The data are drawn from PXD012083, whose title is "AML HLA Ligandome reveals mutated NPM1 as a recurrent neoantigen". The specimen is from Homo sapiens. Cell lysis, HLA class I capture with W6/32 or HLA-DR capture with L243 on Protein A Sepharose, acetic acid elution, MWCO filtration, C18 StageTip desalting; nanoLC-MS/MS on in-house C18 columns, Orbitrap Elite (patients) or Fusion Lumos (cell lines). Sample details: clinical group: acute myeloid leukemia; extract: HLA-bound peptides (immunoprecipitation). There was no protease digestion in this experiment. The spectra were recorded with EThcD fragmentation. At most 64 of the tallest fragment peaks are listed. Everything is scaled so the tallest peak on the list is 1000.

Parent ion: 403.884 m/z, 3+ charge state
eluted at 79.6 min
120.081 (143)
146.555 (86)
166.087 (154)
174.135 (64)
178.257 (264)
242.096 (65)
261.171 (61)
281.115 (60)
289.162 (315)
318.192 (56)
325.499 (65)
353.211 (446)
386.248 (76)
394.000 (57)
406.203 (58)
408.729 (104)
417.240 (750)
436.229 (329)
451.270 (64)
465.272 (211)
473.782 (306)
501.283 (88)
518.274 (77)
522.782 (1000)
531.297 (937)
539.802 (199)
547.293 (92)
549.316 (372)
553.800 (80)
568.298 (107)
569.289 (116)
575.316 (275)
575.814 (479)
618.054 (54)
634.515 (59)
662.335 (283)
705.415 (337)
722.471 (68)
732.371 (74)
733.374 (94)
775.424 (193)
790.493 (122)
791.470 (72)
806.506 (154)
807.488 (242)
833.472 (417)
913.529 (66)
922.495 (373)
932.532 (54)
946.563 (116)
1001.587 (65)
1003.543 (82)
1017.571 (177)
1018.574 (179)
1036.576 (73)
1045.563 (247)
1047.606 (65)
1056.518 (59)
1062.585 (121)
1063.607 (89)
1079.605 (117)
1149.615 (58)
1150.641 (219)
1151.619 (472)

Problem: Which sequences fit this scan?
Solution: DRFLRQLDF 0.99

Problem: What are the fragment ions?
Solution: 120.081 (immonium F) | 166.087 (y1) | 281.115 (y2) | 289.162 (c2) | 353.211 (c5++) | 408.729 (b6++) | 417.240 (c6++) | 436.229 (c3) | 465.272 (b7++) | 473.782 (c7++) | 522.782 (b8++) | 531.297 (c8++) | 539.802 (z8++) | 549.316 (c4) | 662.335 (z5) | 705.415 (c5) | 775.424 (z6) | 833.472 (c6) | 922.495 (z7) | 946.563 (c7) | 1079.605 (z8+H)

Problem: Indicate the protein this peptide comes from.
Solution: Coatomer subunit alpha (COPA, P53621), residues 338 to 346.